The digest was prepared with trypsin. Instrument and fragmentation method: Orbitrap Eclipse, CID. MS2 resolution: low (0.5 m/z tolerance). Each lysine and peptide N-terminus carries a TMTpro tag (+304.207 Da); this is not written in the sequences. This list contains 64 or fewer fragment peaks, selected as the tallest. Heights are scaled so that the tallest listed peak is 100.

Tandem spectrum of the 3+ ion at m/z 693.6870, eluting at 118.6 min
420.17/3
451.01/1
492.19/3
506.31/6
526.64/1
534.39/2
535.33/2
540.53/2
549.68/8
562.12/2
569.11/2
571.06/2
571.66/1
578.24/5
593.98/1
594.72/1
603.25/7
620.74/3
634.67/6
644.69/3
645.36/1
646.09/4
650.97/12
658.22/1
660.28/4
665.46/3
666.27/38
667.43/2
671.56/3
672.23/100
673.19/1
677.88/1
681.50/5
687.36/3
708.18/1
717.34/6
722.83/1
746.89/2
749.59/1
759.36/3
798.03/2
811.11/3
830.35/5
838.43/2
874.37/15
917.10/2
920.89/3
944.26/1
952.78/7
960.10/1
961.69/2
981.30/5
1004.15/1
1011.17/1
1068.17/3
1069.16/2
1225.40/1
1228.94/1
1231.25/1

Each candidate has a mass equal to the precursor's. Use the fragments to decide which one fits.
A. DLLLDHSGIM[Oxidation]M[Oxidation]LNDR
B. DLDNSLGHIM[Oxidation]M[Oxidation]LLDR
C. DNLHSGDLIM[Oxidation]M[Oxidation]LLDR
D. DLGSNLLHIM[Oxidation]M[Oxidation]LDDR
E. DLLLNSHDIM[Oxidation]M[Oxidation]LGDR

Option A, DLLLDHSGIM[Oxidation]M[Oxidation]LNDR.

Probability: 0.99
Fragment annotation: y6 811.11; y8 981.30; y9 1068.17; y10^2+ 603.25; y12^2+ 717.34; y14^2+ 830.35; b1 420.17; b4 759.36; b5 874.37; b6^2+ 506.31; b7^2+ 549.68; b8^2+ 578.24; b9^2+ 634.67; b12^2+ 838.43; b14^2+ 952.78; y9 M+1 1069.16